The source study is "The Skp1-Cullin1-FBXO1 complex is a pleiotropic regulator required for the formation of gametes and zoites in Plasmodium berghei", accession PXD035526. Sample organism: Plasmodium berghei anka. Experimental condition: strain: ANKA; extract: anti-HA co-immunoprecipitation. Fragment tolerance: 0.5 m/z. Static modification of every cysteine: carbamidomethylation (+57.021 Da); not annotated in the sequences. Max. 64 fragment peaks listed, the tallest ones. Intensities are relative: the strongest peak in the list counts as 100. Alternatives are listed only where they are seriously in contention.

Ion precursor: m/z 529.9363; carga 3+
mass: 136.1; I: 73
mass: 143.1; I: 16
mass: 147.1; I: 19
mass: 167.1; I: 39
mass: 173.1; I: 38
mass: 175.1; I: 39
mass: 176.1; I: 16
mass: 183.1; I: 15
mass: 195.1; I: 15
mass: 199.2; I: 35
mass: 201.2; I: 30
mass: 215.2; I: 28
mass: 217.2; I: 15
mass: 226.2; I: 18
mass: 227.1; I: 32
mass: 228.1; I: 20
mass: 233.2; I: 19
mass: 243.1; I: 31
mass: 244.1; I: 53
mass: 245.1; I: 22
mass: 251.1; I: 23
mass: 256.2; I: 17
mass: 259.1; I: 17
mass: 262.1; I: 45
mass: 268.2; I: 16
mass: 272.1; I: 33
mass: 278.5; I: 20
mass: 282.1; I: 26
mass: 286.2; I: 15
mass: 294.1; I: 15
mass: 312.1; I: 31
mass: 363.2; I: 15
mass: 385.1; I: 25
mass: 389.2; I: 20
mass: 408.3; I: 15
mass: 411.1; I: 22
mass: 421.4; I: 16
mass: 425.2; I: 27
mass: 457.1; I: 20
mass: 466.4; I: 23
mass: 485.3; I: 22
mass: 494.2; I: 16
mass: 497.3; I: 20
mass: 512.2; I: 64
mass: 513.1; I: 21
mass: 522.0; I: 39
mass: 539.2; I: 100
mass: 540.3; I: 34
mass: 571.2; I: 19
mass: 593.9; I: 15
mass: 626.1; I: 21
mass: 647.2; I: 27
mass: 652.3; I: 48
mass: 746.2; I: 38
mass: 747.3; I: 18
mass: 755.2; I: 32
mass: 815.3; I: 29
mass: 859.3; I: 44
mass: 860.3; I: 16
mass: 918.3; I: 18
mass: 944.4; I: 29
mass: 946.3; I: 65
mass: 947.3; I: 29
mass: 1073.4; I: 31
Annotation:
y1+ 175.1
y2+ 312.1
y3+ 425.2
y4+ 539.2
y5+ 652.3
y6+ 815.3
y6++ 408.3
y7+ 944.4
y8+ 1073.4
y9++ 593.9
b3-NH3+ 385.1
b5-H2O+ 626.1
b7-H2O+ 918.3
imm. Y 136.1
y4+ isotope 540.3
Peptide call: QCIIEEYINIHR
Estimated probability: 0.99
Modifications: only the fixed ones
Molecular formula: C69H110N20O21S
Mass error: -0.3 ppm
Explained intensity: 30%
Measured neutral mass: 1586.787 Da
Order not fixed by the main ion series: Q1-I3